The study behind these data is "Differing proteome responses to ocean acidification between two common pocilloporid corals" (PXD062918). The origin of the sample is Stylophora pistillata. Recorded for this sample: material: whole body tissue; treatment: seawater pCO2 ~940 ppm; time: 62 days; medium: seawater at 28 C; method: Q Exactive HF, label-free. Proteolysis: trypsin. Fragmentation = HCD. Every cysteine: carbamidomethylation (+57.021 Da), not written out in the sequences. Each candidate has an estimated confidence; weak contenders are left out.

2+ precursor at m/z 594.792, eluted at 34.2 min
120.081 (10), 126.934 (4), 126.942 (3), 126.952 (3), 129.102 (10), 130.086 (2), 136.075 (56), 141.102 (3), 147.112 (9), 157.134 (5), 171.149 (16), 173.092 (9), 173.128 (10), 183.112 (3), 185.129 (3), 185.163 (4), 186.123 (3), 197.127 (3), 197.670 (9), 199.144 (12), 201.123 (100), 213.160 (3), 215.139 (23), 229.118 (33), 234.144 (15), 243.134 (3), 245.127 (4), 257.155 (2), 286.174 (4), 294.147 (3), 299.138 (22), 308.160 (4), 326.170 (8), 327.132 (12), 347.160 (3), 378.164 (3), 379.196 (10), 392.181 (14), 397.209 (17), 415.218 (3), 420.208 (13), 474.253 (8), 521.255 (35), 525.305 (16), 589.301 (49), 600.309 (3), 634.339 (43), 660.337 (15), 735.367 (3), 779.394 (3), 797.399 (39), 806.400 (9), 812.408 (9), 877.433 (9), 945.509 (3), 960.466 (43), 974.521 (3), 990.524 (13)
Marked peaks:
- y1, 147.112
- y2, 234.144
- y4, 420.208
- y5, 521.255
- y6, 634.339
- y7, 797.399
- y8, 960.466
- b2, 229.118
- b3, 392.181
- y1-H2O, 129.102
- y1-NH3, 130.086
- y7-H2O, 779.394
- a2, 201.123
- IT-H2O internal, 197.127
- IT internal, 215.139
- YY-CO internal, 299.138
- YY internal, 327.132
- immonium Y, 136.075
Possible peptides:
#1 DIYYITGESK	confident, 99%
Chemical formula: C54H81N11O19 | Monoisotopic mass: 1187.5710 Da | Explained intensity: 61% | Bond coverage: 7 of 9 | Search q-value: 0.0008 | Protein: Heat shock protein HSP 90-alpha 1 (hsp90a.1, A0A2B4RG70) | Protein's organism: Stylophora pistillata | Observed mass: 1187.569 Da | Order not fixed by the main ion series: D1-I2, G7-E8
Likely interfering peptide: EITALAPPTM(+15.99)K, charge 2, m/z 594.32; its peaks: b2 243.134, y2 294.147, b4 415.218, y5 589.301, y6 660.337, y9 945.509